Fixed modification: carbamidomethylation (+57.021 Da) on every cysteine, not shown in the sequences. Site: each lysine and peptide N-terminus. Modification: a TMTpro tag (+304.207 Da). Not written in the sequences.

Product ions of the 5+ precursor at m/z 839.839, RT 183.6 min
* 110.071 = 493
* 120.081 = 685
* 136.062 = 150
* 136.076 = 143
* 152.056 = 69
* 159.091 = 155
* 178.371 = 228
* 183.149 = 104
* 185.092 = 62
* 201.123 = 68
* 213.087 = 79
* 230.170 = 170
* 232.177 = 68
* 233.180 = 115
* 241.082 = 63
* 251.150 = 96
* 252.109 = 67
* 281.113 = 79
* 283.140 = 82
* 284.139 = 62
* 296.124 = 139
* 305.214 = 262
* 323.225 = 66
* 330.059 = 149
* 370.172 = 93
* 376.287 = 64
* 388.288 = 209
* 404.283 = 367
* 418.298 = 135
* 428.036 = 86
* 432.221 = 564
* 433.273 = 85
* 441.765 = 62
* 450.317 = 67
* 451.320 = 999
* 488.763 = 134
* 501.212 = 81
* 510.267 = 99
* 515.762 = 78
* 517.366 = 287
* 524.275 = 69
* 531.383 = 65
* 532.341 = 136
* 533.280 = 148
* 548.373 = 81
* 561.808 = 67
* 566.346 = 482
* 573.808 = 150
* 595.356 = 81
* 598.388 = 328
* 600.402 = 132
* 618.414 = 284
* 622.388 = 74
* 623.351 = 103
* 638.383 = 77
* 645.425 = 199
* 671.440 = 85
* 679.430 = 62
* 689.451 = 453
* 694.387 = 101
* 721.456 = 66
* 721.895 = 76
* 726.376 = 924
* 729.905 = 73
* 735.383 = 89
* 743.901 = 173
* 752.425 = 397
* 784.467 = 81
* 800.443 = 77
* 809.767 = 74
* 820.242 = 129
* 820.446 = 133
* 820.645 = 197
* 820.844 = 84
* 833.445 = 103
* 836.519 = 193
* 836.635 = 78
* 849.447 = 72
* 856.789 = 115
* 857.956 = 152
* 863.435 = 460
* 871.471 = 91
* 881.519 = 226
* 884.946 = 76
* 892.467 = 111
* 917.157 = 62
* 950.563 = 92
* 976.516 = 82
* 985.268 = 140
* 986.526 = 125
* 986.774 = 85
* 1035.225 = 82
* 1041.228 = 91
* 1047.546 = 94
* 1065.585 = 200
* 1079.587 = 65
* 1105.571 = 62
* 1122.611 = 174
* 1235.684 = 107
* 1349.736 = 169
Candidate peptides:
1. VITAFNDGLNHLDS(+79.97)LKGTFASLSELHCDK 80%
2. VITAFNDGLNHLDSLKGTFASLS(+79.97)ELHCDK 5%
3. VITAFNDGLNHLDSLKGTFAS(+79.97)LSELHCDK 5%
The peaks do not settle the modification site.
Observed mass: 4194.159 Da
Marked peaks, assuming the first: y1 +K 451.320, y2 +D 566.346, y3 +C 726.376, y4 +H 863.435, y4^2 432.221, y5 +L 976.516, y5^2 488.763, y6 +E 1105.571, y13^2 884.946, b1 +V 404.283, b2 +I 517.366, b3 +T 618.414, b4 +A 689.451, b5 +F 836.519, b6 +N 950.563, b7 +D 1065.585, b8 +G 1122.611, b9 +L 1235.684, b10 +N 1349.736, b11^2 +H 743.901, b12^2 +L 800.443, b13^2 +D 857.956, b16^3 +S(+79.97)LK 809.767, b3-18 600.402, b4-18 671.440, b11-17^2 735.383, b13-17^2 849.447, b14-98^2 892.467, a1 376.287, parent-98^5 820.242, int SL 201.123, int HL 251.150, int NH 252.109, imm(H) 110.071, imm(F) 120.081, whole tag 305.214, parent-98^5 iso1 820.446, parent-98^5 iso2 820.645, parent-98^5 iso3 820.844

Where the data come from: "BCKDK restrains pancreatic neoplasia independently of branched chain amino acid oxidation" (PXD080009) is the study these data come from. Sample from Mus musculus. Pancreas ground under liquid nitrogen, lysed with SDC, S-trap tryptic digestion, TMTpro 16-plex labelling, Fe-NTA phosphopeptide enrichment, nanoLC Orbitrap Fusion Lumos with FAIMS, DDA hrMS2. Recorded for this sample: material: pancreas tissue; extract: phosphopeptide enrichment (Fe-NTA). Enzyme: trypsin. Spectra were recorded on Orbitrap Fusion Lumos using HCD fragmentation.